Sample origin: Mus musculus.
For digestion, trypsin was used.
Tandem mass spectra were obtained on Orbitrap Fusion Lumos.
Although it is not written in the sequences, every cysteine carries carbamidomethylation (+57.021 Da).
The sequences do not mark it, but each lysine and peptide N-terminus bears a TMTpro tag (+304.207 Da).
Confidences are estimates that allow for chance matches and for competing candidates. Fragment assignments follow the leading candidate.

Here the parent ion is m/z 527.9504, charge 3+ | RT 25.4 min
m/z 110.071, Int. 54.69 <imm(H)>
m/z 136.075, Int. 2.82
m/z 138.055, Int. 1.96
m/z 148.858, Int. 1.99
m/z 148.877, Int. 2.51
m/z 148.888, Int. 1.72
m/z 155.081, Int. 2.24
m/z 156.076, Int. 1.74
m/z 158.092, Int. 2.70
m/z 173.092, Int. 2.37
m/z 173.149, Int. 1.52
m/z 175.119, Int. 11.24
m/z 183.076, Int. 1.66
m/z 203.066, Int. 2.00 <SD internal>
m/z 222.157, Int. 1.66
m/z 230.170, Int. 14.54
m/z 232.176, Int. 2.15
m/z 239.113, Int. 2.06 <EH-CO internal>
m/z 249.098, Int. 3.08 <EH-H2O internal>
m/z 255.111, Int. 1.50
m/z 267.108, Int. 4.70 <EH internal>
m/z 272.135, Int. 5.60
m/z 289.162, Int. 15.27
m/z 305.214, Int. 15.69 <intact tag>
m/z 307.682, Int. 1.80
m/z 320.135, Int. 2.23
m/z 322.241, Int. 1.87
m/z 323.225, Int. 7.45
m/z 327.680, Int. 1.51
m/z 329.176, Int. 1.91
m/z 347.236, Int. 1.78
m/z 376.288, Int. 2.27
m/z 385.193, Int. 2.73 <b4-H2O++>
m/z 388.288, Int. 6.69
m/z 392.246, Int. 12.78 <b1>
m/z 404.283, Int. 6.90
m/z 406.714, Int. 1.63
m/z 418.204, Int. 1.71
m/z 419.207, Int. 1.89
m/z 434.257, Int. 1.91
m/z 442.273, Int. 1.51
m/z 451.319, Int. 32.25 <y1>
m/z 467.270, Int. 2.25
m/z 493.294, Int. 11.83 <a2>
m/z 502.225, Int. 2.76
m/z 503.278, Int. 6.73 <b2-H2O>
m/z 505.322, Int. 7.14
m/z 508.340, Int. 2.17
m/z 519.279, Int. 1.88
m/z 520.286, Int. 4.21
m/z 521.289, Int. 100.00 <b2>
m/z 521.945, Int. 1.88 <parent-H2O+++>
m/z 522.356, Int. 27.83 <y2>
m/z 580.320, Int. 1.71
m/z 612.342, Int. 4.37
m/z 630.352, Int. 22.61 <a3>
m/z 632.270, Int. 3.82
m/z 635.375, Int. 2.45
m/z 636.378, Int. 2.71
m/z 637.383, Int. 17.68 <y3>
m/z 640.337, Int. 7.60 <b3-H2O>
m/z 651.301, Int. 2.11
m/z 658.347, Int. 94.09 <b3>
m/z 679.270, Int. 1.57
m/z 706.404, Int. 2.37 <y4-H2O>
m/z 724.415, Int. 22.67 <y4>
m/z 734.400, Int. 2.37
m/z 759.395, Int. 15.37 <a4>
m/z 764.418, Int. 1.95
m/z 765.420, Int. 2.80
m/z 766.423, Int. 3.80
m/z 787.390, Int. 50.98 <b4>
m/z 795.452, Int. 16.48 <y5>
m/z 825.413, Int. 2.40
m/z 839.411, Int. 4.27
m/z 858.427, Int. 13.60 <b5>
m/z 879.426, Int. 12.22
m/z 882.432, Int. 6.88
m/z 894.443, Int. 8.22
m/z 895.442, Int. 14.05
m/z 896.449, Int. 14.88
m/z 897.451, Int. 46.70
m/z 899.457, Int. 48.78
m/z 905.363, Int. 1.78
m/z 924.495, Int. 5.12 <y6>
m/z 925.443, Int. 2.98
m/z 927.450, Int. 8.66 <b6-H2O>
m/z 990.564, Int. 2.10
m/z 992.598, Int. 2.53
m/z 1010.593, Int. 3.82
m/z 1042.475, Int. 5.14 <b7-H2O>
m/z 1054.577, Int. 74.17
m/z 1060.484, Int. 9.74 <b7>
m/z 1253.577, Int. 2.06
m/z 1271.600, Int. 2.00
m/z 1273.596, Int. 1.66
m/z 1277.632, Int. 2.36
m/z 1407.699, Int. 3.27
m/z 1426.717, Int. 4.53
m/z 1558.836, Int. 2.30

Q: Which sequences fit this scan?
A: SEHEASDAK
P(correct): 99%
Close rivals: n/a